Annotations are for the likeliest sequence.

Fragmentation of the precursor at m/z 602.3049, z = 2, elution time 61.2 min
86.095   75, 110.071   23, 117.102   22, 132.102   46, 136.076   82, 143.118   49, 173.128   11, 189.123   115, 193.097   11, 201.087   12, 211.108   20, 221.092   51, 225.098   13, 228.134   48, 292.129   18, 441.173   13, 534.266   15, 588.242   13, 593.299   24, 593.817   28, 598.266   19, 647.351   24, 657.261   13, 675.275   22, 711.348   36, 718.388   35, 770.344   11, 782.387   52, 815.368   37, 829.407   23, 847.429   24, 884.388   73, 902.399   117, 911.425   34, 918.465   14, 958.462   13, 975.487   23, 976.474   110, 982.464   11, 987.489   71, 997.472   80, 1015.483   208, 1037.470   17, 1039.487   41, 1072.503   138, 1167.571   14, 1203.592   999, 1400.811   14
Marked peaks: y_1 (132.102); y_2 (189.123); y_8 (829.407); y_9 (976.474); b_2 (228.134); b_7 (815.368); b_8 (902.399); b_9 (1015.483); b_10 (1072.503); y_9-H2O (958.462); b_2-NH3 (211.108); b_8-H2O (884.388); b_9-H2O (997.472); a_9 (987.489); precursor-H2O(2+) (593.299); precursor (1203.592); internal SHTD (441.173); immonium L/I (86.095); immonium H (110.071)
Candidates:
1. VQFSHTDSIGL	99%
PTMs: none
Molecular formula: C53H82N14O18
Precursor mass error: +1.7 ppm
Protein: Ubiquitin carboxyl-terminal hydrolase 11 (USP11, P51784)
Position in protein: 213-223
Measured neutral mass: 1202.595 Da

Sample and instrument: Taxonomy: Homo sapiens. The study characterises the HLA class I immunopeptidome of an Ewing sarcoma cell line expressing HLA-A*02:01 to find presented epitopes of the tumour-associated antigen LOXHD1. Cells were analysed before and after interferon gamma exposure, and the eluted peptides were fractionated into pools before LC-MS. Sample details: run type: fraction series; strain: SK-N-MC expressing HLA-A*02:01; material: cells; health: Ewing sarcoma; treatment: untreated; extract: HLA class I peptides (bb7.2 immunoprecipitation); fraction: 1. Which protease was used? None; the peptides were measured undigested. Spectra were acquired on Orbitrap Fusion.